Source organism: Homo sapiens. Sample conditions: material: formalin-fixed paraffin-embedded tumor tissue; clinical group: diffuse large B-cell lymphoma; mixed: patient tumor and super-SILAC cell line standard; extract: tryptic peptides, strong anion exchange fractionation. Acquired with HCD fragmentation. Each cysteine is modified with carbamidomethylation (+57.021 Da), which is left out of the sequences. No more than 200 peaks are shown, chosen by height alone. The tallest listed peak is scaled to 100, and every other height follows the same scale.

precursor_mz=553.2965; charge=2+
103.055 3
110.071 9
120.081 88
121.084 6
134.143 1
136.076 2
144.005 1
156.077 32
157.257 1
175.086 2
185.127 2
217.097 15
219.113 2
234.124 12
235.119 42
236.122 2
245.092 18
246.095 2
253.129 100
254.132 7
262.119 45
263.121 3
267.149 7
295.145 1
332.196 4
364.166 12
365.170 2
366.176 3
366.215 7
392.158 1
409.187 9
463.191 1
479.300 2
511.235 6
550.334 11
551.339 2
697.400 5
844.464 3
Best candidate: FNFFALLPH (high, 99%)
Mods: none | Monoisotopic mass: 1104.5757 Da | Matched intensity: 90% | Bond coverage: 7 of 8 | Species: Homo sapiens | Order not shown by the fragments: F1-N2
Interpreted peaks: 110.071 (Imm-H), 120.081 (Imm-F), 121.084 (Imm-F isotope), 156.077 (y1), 185.127 (int AL), 219.113 (int FA), 234.124 (a2), 235.119 (y2-H2O), 236.122 (y2-H2O isotope), 245.092 (b2-NH3), 246.095 (b2-NH3 isotope), 253.129 (y2), 254.132 (y2 isotope), 262.119 (b2), 263.121 (b2 isotope), 267.149 (int FF-CO), 295.145 (int FF), 332.196 (int FAL), 366.215 (y3), 392.158 (b3-NH3), 409.187 (b3), 479.300 (y4), 550.334 (y5), 551.339 (y5 isotope), 697.400 (y6), 844.464 (y7)